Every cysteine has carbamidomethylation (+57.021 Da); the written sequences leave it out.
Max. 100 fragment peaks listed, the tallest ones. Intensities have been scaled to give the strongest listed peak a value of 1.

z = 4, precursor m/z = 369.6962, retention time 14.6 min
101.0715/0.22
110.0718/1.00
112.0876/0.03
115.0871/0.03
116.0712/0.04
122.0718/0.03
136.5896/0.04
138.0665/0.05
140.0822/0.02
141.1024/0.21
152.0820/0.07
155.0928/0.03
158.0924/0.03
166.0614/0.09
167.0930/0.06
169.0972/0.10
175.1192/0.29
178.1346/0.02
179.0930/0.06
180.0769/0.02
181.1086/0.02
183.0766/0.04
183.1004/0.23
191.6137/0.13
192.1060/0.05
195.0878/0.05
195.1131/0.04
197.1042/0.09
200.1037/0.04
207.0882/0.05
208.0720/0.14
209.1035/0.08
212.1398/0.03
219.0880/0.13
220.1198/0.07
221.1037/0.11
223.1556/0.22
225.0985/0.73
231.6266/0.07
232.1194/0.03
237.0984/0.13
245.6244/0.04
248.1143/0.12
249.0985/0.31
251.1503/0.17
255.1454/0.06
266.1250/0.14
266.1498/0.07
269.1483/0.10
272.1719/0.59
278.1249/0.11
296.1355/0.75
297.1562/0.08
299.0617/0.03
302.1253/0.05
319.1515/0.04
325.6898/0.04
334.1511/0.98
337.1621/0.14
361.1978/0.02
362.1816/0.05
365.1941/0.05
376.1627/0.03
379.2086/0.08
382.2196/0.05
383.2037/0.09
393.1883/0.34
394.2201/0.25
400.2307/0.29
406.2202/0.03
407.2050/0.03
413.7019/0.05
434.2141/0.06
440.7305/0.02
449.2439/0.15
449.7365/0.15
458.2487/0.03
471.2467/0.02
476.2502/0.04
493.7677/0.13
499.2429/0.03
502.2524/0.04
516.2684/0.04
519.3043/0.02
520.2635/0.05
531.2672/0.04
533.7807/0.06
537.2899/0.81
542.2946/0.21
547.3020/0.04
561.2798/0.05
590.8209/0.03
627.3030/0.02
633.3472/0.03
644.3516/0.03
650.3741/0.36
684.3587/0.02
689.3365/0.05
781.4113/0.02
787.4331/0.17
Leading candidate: SHAPPAQHIHQPR (0.99)
Calculated mass: 1474.7542 Da; Precursor error: +1.0 ppm; Explained intensity: 71%; Backbone bonds with an ion: 11 of 12; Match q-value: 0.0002
Explained peaks: 101.0715 -> imm Q, 110.0718 -> imm H, 112.0876 -> imm R-NH3, 136.5896 -> y2++, 141.1024 -> int. AP-CO, 158.0924 -> y1-NH3+, 169.0972 -> int. AP, 175.1192 -> y1+, 181.1086 -> int. HA-CO, 192.1060 -> y3-NH3++, 195.1131 -> int. PP, 197.1042 -> a2+, 200.1037 -> int. AQ, 207.0882 -> b2-H2O+, 209.1035 -> int. HA, 223.1556 -> int. HI-CO, 225.0985 -> b2+, 245.6244 -> b5++, 251.1503 -> int. HI, 255.1454 -> y2-NH3+, 266.1250 -> int. QH, 266.1498 -> int. APP, 269.1483 -> y4++, 272.1719 -> y2+, 278.1249 -> b3-H2O+, 296.1355 -> b3+, 297.1562 -> int. PAQ, 325.6898 -> y5++, 337.1621 -> int. AQH, 365.1941 -> precursor-H2O++++, 379.2086 -> int. QHI, 382.2196 -> y3-H2O+, 383.2037 -> y3-NH3+, 393.1883 -> b4+, 394.2201 -> y6++, 400.2307 -> y3+, 413.7019 -> b8++, 434.2141 -> int. PAQH, 449.7365 -> y7-NH3++, 458.2487 -> y7++, 493.7677 -> y8++, 516.2684 -> int. QHIH, 520.2635 -> y4-NH3+, 531.2672 -> int. PPAQH, 533.7807 -> y9-NH3++, 537.2899 -> y4+, 542.2946 -> y9++, 547.3020 -> int. PAQHI, 561.2798 -> b6+, 590.8209 -> y10++, 633.3472 -> y5-NH3+, 644.3516 -> int. PPAQHI, 650.3741 -> y5+, 684.3587 -> int. PAQHIH, 689.3365 -> b7+, 787.4331 -> y6+

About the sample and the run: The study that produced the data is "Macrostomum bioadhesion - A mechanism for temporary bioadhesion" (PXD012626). This sample is of Macrostomum lignano origin. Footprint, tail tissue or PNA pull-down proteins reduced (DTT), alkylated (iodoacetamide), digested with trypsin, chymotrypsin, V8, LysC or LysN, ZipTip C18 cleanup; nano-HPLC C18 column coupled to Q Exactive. Sample conditions: strain: DV1; material: tail tissue; extract: deglycosylated. Digestion protease: trypsin. Instrument: Q Exactive, HCD.